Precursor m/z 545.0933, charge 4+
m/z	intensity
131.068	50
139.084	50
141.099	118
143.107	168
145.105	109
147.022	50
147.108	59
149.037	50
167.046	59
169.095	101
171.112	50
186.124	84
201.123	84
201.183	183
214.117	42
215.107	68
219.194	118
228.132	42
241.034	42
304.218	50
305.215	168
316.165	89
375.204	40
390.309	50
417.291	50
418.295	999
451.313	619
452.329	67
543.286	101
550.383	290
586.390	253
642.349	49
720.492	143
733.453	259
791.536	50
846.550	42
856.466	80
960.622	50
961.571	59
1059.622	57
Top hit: [iTRAQ8plex]-IPAFLNVVDIAGLVK[iTRAQ8plex]
ID confidence: secure, 99%
Could also be: none
PTMs: an iTRAQ 8-plex tag on the N-terminus and an iTRAQ 8-plex tag on K15 | Theoretical neutral mass: 2176.3445 Da | Matched intensity: 59% | From protein: Obg-like ATPase 1 (OLA1, Q9NTK5) | Residues: 84-98 | Organism: Homo sapiens | Residues the ladder does not order: P2-A3, N6-I10, G12-L13
Fragment assignments:
451.313 y1
550.383 y2
720.492 y4
791.536 y5
418.295 b1
586.390 b3
733.453 b4
846.550 b5
390.309 a1
171.112 GL internal
186.124 NV-CO internal
214.117 NV internal
316.165 PAF internal
375.204 FLN internal

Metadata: Sample source (organism): Homo sapiens. Sample details: strain: Calu-3; material: cells. Enzymatic digestion was performed using trypsin. Recorded on TripleTOF 5600.